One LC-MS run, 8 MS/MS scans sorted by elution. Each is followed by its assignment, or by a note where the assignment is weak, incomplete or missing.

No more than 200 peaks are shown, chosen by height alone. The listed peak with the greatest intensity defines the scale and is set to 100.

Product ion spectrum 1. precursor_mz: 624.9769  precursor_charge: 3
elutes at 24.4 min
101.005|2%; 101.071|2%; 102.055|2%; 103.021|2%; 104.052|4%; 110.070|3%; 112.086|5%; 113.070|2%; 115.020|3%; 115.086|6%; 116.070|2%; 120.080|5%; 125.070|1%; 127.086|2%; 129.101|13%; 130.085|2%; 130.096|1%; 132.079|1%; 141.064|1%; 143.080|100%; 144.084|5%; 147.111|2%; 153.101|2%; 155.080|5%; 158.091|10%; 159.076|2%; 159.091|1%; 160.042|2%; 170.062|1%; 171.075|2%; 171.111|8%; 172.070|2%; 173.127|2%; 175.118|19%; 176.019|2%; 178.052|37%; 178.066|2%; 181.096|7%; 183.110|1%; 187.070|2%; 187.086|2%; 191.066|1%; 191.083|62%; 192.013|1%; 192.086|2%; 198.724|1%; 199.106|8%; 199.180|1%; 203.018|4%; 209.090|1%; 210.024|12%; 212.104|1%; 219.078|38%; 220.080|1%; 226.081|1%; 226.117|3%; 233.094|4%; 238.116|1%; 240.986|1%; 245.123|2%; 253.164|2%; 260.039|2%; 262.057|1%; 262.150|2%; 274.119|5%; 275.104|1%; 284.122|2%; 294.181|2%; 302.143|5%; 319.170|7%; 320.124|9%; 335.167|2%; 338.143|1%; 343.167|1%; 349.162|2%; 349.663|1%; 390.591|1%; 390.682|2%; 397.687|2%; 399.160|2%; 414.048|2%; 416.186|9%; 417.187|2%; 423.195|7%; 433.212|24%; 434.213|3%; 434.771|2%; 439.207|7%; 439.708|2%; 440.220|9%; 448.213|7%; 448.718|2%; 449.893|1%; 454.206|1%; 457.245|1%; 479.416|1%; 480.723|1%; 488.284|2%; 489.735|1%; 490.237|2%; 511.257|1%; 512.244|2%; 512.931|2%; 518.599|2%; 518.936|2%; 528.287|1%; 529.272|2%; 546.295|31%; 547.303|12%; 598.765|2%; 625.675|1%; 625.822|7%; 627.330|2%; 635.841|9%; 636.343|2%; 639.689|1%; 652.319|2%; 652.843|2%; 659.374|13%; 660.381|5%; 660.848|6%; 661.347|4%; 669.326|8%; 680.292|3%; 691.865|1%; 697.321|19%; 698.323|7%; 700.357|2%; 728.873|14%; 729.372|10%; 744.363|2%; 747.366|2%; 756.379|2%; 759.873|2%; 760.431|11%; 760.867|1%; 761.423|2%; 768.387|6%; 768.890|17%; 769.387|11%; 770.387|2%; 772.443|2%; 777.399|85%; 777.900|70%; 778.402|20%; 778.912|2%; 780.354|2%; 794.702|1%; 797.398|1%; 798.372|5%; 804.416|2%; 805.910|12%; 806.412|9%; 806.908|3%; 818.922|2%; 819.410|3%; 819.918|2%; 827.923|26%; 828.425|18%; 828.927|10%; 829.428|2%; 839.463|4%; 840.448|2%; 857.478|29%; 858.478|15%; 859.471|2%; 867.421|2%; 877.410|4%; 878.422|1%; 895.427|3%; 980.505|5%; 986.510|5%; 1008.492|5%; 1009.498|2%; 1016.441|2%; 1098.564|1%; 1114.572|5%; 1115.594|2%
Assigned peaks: 175.118 = y1; 262.150 = y2; 319.170 = y3; 433.212 = y4; 546.295 = y5; 659.374 = y6; 760.431 = y7; 857.478 = y8; 986.510 = y9; 1114.572 = y10; 635.841 = y11 2+; 700.357 = y12 2+; 728.873 = y13 2+; 777.399 = y14 2+; 518.599 = y14 3+; 827.923 = y15 2+; 219.078 = b2; 320.124 = b3; 1016.441 = b9; 158.091 = y1-NH3; 245.123 = y2-NH3; 302.143 = y3-NH3; 416.186 = y4-NH3; 528.287 = y5-H2O; 529.272 = y5-NH3; 839.463 = y8-H2O; 840.448 = y8-NH3; 627.330 = y11-NH3 2+; 768.387 = y14-H2O 2+; 768.890 = y14-NH3 2+; 818.922 = y15-H2O 2+; 819.410 = y15-NH3 2+; 598.765 = b11-H2O 2+; 191.083 = a2; 127.086 = internal PG-CO; 155.080 = internal PG; 159.076 = internal GE-CO; 171.111 = internal TP-CO; 172.070 = internal NG; 181.096 = internal TP-H2O; 187.070 = internal GE; 199.106 = internal TP; 233.094 = internal MT; 284.122 = internal PGE; 440.220 = internal PGER; 511.257 = internal RQEP; 697.321 = internal PGERQE; 101.071 = Imm-Q; 102.055 = Imm-E; 104.052 = Imm-M; 112.086 = Imm-R-NH3; 192.086 = a2 isotope; 220.080 = b2 isotope; 417.187 = y4-NH3 isotope; 434.213 = y4 isotope; 518.936 = y14 3+ isotope; 547.303 = y5 isotope; 636.343 = y11 2+ isotope; 660.381 = y6 isotope; 698.323 = internal PGERQE isotope; 729.372 = y13 2+ isotope; 769.387 = y14-NH3 2+ isotope; 777.900 = y14 2+ isotope; 778.402 = y14 2+ 2nd isotope; 819.918 = y15-NH3 2+ isotope; 828.425 = y15 2+ isotope; 828.927 = y15 2+ 2nd isotope; 829.428 = y15 2+ 3rd isotope; 858.478 = y8 isotope
Candidates, best first:
1. SMTPGERQEPTIINGSR | 0.99
PTMs: none | Formula: C76H129N25O28S | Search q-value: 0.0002 | Organism: Streptomyces coelicolor

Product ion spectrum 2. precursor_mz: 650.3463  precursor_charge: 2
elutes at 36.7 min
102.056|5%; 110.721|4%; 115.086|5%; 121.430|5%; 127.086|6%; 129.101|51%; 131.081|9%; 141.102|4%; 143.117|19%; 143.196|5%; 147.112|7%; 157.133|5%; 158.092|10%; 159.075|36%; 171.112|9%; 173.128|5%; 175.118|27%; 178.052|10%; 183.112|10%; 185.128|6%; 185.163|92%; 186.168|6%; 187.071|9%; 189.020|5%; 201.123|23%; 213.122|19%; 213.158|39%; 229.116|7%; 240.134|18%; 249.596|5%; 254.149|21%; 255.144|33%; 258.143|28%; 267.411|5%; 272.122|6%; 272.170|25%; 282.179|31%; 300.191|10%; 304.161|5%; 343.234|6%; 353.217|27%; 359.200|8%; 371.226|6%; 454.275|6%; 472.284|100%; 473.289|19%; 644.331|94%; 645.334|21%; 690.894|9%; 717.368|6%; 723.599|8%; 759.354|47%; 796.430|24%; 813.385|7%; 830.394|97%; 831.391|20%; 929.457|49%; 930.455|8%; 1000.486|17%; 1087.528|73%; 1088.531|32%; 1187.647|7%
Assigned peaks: 175.118 = y1; 272.170 = y2; 359.200 = y3; 472.284 = y4; 644.331 = y6; 759.354 = y7; 830.394 = y8; 929.457 = y9; 1000.486 = y10; 1087.528 = y11; 213.158 = b2; 300.191 = b3; 371.226 = b4; 158.092 = y1-NH3; 255.144 = y2-NH3; 454.275 = y4-H2O; 282.179 = b3-H2O; 353.217 = b4-H2O; 185.163 = a2; 343.234 = a4; 131.081 = internal SA-CO; 143.117 = internal AV-CO; 159.075 = internal SA; 171.112 = internal AV; 173.128 = internal LS-CO; 183.112 = internal LS-H2O; 187.071 = internal AD; 201.123 = internal LS; 229.116 = internal DL; 240.134 = internal SAV-H2O; 258.143 = internal SAV; 186.168 = a2 isotope; 473.289 = y4 isotope; 645.334 = y6 isotope; 831.391 = y8 isotope; 930.455 = y9 isotope; 1088.531 = y11 isotope
Candidates, best first:
1. VLSAVADGDLSPR | 0.99
PTMs: none | Formula: C55H94N16O20 | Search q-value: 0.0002 | Organism: Streptomyces coelicolor

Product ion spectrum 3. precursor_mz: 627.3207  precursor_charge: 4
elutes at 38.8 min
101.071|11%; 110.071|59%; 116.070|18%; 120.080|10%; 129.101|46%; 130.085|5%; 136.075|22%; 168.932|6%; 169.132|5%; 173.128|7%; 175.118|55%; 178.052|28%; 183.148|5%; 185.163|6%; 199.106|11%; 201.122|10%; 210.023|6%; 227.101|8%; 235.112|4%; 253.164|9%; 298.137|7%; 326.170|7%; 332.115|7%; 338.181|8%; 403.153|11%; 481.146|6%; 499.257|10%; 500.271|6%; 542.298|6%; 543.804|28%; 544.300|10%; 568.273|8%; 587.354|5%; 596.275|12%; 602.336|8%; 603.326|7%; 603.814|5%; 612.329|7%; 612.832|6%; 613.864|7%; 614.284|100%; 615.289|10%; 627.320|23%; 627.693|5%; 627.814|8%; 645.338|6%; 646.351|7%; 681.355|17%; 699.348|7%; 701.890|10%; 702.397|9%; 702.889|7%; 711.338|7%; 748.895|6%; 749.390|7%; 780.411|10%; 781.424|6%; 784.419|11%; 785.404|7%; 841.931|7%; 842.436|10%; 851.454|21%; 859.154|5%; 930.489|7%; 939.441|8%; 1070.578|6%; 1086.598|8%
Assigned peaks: 175.118 = y1; 1086.598 = y9; 543.804 = y9 2+; 612.329 = y10 2+; 748.895 = y13 2+; 784.419 = y14 2+; 841.931 = y15 2+; 499.257 = b5; 614.284 = b6; 711.338 = b7; 939.441 = b9; 603.326 = y10-H2O 2+; 603.814 = y10-NH3 2+; 253.164 = b2-NH3; 596.275 = b6-H2O; 627.320 = precursor 4+; 199.106 = internal PE-CO; 227.101 = internal PE; 298.137 = internal PEA; 326.170 = internal DPL; 110.071 = Imm-H; 136.075 = Imm-Y; 544.300 = y9 2+ isotope; 612.832 = y10 2+ isotope; 615.289 = b6 isotope; 749.390 = y13 2+ isotope; 842.436 = y15 2+ isotope
Candidates, best first:
1. IRGGDDPLDASSVHPEAYPVVRR | 0.90
PTMs: none | Formula: C108H172N34O35 | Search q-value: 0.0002 | Organism: Streptomyces coelicolor

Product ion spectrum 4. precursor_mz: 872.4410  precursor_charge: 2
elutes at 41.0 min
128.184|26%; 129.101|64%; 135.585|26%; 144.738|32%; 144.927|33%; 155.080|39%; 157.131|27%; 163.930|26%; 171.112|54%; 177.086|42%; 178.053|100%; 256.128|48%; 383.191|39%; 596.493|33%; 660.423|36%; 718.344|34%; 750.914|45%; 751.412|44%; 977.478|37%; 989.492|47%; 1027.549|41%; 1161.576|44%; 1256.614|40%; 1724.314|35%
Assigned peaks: 718.344 = y7; 989.492 = y10; 1161.576 = y12; 256.128 = b3; 129.101 = y1-H2O; 171.112 = a2; 383.191 = internal PGID
Candidates, best first:
1. TPGIDVTAASLSGGNQQK | 0.60

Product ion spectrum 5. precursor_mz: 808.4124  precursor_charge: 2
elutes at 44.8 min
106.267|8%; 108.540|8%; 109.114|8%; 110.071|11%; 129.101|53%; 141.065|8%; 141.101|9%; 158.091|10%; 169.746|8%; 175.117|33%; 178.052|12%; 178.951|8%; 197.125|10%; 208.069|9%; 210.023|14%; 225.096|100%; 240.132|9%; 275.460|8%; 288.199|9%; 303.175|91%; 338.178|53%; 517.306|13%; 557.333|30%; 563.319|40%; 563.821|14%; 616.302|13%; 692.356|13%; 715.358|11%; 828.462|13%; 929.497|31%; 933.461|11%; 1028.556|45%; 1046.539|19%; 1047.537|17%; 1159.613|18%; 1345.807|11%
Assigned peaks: 175.117 = y1; 303.175 = y2; 616.302 = y5; 929.497 = y8; 1028.556 = y9; 158.091 = y1-NH3
Candidates, best first:
1. AGESGSVVTLVTPDQR | 0.90
PTMs: none | Formula: C67H114N20O26 | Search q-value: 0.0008 | Organism: Streptomyces coelicolor

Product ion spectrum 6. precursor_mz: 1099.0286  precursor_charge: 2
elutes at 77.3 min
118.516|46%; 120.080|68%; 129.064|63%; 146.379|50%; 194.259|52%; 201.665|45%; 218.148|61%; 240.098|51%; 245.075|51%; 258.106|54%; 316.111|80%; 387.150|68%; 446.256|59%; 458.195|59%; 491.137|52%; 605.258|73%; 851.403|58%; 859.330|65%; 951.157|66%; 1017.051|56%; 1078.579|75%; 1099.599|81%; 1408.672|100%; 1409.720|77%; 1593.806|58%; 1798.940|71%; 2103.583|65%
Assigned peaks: 218.148 = y2; 446.256 = y4; 1078.579 = y10; 1408.672 = y14; 258.106 = b3; 387.150 = b4; 458.195 = b5; 605.258 = b6; 240.098 = b3-H2O; 245.075 = internal DE; 316.111 = internal ADE; 120.080 = Imm-F
Candidates, best first:
1. AADEAFALGGDTPATSYLDIAK | 0.90
PTMs: none | Formula: C97H149N23O35 | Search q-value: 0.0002 | Organism: Streptomyces coelicolor

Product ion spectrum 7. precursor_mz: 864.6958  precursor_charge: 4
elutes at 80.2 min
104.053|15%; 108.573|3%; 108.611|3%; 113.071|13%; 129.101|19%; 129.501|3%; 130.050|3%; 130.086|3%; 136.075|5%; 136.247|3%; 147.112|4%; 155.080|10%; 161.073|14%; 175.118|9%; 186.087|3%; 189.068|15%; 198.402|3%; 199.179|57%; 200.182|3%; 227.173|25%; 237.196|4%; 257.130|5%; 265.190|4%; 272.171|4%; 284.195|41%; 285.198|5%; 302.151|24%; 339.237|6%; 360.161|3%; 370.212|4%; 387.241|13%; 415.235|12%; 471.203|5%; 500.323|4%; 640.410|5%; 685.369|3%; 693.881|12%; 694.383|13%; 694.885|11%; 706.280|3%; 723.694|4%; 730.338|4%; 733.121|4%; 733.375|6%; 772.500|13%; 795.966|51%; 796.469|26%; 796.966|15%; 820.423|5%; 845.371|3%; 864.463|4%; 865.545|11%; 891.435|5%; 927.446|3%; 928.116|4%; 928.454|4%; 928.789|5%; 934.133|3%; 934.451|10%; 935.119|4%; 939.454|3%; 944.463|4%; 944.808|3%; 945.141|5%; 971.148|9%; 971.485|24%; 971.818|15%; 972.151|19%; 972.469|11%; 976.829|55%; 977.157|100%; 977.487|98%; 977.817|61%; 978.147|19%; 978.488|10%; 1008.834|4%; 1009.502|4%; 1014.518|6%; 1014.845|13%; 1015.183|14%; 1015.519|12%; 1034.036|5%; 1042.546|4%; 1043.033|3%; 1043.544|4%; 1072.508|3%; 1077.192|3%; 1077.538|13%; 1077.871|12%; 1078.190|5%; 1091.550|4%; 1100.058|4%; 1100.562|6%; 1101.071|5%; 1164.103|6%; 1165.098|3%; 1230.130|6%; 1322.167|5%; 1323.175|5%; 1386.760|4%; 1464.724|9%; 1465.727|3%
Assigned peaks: 147.112 = y1; 772.500 = y7; 1386.760 = y12; 693.881 = y12 2+; 1042.546 = y18 2+; 1100.058 = y19 2+; 1164.103 = y20 2+; 1322.167 = y23 2+; 944.463 = y25 3+; 1464.724 = y26 2+; 976.829 = y26 3+; 1014.518 = y27 3+; 1077.192 = y29 3+; 227.173 = b2; 284.195 = b3; 415.235 = b4; 129.101 = y1-H2O; 130.086 = y1-NH3; 685.369 = y12-NH3 2+; 1034.036 = y18-NH3 2+; 1091.550 = y19-NH3 2+; 199.179 = a2; 387.241 = a4; 155.080 = internal PG; 161.073 = internal GM-CO; 186.087 = internal GQ; 189.068 = internal GM; 302.151 = internal LGM; 104.053 = Imm-M; 200.182 = a2 isotope; 285.198 = b3 isotope; 694.383 = y12 2+ isotope; 694.885 = y12 2+ 2nd isotope; 977.157 = y26 3+ isotope; 977.487 = y26 3+ 2nd isotope; 977.817 = y26 3+ 3rd isotope; 1014.845 = y27 3+ isotope; 1015.183 = y27 3+ 2nd isotope; 1015.519 = y27 3+ 3rd isotope; 1100.562 = y19 2+ isotope; 1101.071 = y19 2+ 2nd isotope
Candidates, best first:
1. LLGMLPGMGQMKDQINNLDERDVDRTAAIIK | 0.90
PTMs: none | Formula: C146H251N43O47S3 | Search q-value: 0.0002 | Organism: Streptomyces coelicolor

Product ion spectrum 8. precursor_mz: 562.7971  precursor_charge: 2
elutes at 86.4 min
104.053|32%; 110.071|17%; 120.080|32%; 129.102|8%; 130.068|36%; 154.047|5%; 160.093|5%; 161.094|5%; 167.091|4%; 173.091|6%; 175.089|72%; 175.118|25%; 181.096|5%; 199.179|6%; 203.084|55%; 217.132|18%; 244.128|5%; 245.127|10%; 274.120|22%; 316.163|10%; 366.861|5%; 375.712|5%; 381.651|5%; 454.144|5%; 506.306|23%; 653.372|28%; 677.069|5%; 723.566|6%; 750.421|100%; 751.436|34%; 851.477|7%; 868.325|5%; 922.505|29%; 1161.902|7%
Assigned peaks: 175.118 = y1; 506.306 = y4; 653.372 = y5; 750.421 = y6; 375.712 = y6 2+; 851.477 = y7; 922.505 = y8; 203.084 = b2; 274.120 = b3; 175.089 = a2; 173.091 = internal AT; 217.132 = internal PF-CO; 244.128 = internal AAT; 245.127 = internal PF; 316.163 = internal PFA; 104.053 = Imm-M; 120.080 = Imm-F
Candidates, best first:
1. MAATPFAFLR | 0.99
PTMs: none | Formula: C53H81N13O12S | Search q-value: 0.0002 | Organism: Streptomyces coelicolor

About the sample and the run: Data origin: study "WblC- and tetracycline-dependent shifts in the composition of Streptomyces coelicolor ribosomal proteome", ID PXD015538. Species sampled: Streptomyces coelicolor A3(2). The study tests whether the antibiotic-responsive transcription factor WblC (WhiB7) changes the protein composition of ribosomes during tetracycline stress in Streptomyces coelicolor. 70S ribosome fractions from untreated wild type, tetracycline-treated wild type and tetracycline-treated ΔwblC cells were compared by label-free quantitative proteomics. Sample conditions: strain: A3(2); material: 70S ribosome fraction; genotype: wild type; treatment: untreated. Digestion of the proteins employed trypsin. Acquisition details: instrument Q Exactive, fragmentation HCD.